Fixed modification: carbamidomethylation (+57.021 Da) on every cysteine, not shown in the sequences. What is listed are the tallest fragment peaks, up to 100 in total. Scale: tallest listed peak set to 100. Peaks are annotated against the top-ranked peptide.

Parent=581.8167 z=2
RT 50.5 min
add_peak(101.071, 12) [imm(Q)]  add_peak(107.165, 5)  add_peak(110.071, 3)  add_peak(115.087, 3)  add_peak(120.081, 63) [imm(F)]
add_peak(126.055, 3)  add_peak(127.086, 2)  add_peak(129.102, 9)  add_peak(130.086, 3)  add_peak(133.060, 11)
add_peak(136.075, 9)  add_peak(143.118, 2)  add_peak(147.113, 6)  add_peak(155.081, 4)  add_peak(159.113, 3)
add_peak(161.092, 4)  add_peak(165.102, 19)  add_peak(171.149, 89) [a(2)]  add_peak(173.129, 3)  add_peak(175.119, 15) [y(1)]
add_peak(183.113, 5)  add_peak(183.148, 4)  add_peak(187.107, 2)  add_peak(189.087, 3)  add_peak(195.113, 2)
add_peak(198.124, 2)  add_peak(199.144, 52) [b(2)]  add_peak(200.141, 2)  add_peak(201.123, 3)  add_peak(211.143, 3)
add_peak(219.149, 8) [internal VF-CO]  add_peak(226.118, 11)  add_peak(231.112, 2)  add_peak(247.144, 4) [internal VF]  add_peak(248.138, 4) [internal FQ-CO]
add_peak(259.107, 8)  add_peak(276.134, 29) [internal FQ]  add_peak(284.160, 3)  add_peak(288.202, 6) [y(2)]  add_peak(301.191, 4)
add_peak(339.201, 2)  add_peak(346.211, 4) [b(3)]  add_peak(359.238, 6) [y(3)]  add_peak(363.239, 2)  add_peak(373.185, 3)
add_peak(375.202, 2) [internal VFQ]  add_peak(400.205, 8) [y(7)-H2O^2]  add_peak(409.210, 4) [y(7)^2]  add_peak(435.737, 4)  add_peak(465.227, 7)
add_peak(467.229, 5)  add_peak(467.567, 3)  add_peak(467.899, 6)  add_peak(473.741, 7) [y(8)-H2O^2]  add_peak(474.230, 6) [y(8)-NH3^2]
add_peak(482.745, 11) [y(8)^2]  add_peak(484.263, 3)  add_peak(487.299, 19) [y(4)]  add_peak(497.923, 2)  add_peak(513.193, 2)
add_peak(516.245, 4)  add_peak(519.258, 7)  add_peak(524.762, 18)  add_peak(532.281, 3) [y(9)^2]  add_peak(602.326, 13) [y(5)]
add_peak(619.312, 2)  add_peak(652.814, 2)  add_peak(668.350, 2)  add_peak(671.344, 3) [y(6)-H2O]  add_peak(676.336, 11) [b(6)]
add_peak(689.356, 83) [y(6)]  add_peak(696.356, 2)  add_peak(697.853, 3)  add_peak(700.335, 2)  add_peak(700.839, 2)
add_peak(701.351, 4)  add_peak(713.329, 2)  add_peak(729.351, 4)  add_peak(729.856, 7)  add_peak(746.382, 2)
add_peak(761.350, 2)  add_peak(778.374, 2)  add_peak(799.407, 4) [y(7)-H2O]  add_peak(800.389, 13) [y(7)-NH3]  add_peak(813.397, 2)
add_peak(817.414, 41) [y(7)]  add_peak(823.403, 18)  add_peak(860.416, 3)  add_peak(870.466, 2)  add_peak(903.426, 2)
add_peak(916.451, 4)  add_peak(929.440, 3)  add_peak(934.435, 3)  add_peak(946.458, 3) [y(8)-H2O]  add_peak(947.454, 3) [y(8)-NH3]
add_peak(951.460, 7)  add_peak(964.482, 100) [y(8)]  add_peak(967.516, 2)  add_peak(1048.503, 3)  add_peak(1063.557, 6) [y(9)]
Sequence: VVFQSDQALR
Confidence: 0.99
Monoisotopic mass: 1161.6142 Da | Precursor error: +4.0 ppm | Share of listed intensity explained: 68% | Backbone bonds with an ion: 9 of 9 | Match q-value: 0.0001 | Source protein: Peroxidase (AXG93_3542s1010, A0A176VDV9) | Location: 264-273 | Species: Marchantia polymorpha | Order taken from the database: none

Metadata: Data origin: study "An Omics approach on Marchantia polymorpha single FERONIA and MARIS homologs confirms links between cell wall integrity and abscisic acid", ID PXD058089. Biological source: Marchantia polymorpha. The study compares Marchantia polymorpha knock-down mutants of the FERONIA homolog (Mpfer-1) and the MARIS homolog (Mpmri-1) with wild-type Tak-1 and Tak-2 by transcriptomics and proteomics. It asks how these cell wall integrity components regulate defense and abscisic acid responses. The sample: run type: fraction series; material: thallus with rhizoids; pooled conditions: Tak-1, Tak-2, Mpfer-1, Mpmri-1; extract: strong cation exchange fractionation; fraction: SCX fraction 7. Digested with trypsin. Fragmentation by HCD; spectra measured on Q Exactive Plus.